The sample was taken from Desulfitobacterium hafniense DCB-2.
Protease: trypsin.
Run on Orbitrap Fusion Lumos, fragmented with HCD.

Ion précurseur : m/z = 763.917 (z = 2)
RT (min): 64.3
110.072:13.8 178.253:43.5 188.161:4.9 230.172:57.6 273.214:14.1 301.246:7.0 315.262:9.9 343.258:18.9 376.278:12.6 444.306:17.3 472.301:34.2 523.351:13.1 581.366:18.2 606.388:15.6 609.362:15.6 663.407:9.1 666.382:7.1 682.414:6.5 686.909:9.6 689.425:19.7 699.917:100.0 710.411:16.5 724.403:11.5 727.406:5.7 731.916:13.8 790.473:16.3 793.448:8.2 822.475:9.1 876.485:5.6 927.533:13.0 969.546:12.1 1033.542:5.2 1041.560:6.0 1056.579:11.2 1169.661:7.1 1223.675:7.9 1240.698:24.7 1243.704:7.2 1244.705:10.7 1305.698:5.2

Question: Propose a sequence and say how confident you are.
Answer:
- [TMT6plex]-LEHTM[Oxidation]M[Oxidation]FK[TMT6plex] - 0.99

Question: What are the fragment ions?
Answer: 110.072 imm(H), 230.172 cleaved tag, 315.262 a1, 343.258 b1, 376.278 y1, 444.306 a2, 472.301 b2, 523.351 y2, 581.366 a3, 606.388 y3-CH4SO, 609.362 b3, 682.414 a4, 710.411 b4, 731.916 parent-CH4SO++, 793.448 b5-CH4SO